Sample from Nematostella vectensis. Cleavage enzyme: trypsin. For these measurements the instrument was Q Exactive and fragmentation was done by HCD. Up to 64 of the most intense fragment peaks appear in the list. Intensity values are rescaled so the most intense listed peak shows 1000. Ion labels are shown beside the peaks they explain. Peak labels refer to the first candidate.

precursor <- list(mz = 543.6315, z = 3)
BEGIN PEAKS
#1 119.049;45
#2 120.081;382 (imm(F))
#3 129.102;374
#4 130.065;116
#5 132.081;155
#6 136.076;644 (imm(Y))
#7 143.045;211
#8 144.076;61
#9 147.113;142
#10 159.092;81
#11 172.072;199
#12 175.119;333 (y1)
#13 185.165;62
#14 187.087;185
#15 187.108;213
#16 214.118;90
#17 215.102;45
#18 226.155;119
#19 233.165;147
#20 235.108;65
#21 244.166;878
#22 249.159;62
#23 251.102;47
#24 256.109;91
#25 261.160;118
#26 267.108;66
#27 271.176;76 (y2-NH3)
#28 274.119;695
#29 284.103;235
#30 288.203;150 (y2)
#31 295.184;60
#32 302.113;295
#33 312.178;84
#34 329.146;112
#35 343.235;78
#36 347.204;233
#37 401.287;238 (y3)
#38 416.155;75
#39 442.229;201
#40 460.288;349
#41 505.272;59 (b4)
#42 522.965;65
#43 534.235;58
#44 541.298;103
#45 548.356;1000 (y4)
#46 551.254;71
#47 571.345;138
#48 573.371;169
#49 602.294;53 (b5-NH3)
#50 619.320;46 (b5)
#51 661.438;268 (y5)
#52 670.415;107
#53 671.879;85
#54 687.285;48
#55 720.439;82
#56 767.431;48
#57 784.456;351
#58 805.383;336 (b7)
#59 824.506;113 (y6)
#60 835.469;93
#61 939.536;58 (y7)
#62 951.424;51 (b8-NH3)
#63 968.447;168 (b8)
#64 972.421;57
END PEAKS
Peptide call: KVNYNADYIFLLR
Assignment confidence: 99%
Formula: C77H117N19O20
Monoisotopic mass: 1627.8722 Da
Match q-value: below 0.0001
From protein: Clathrin heavy chain (NEMVEDRAFT_v1g163153, A7RVC0)
Residues: 507-519
Species: Nematostella vectensis
Measured neutral mass: 1627.873 Da
Apparently also in the isolation window: DWNVDLVPK (2+), giving 147.11 -> y1, 244.17 -> y2, 302.11 -> b2, 343.24 -> y3, 416.16 -> b3, 571.35 -> y5, 670.42 -> y6, 784.46 -> y7